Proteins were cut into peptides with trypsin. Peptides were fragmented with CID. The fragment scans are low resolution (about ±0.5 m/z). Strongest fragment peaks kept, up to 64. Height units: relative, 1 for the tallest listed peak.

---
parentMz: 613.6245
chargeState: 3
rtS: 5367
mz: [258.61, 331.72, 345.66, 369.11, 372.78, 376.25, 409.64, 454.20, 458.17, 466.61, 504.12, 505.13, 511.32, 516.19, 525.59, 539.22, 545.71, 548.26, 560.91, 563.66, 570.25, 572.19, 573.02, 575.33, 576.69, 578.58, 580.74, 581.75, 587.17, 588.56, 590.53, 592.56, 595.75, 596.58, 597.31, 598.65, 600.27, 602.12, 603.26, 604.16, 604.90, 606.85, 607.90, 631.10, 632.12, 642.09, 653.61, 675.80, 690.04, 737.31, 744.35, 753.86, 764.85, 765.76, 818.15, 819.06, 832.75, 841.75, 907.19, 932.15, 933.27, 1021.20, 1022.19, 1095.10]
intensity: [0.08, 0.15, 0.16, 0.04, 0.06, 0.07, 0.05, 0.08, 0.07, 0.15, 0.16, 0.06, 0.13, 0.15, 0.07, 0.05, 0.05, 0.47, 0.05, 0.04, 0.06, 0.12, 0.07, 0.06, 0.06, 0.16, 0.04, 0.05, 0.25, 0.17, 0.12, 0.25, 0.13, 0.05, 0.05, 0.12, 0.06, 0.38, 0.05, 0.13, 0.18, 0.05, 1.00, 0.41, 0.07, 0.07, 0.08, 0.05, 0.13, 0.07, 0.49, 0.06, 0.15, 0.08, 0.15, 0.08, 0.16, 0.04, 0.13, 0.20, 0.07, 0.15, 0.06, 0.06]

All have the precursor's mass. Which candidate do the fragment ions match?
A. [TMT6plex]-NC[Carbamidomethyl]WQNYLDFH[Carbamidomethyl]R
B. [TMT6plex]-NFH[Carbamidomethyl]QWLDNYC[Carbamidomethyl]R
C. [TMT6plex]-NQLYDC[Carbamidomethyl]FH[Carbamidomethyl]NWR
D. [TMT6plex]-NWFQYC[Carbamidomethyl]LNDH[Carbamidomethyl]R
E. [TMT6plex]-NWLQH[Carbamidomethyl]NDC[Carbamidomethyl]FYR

The peptide is [TMT6plex]-NC[Carbamidomethyl]WQNYLDFH[Carbamidomethyl]R (A). For the b and y ions, the match counts are 17 for A, 1 for B, 1 for C, 4 for D and 3 for E.

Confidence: high
Marked peaks: 369.11 y2, 516.19 y3, 258.61 y3++, 631.10 y4, 744.35 y5, 372.78 y5++, 907.19 y6, 454.20 y6++, 1021.20 y7, 511.32 y7++, 575.33 y8++, 504.12 b2, 690.04 b3, 345.66 b3++, 818.15 b4, 932.15 b5, 466.61 b5++, 548.26 b6++, 604.90 b7++, 832.75 b10++, 595.75 b7-H2O++, 505.13 b2 13C, 632.12 y4 13C, 819.06 b4 13C, 933.27 b5 13C, 1022.19 y7 13C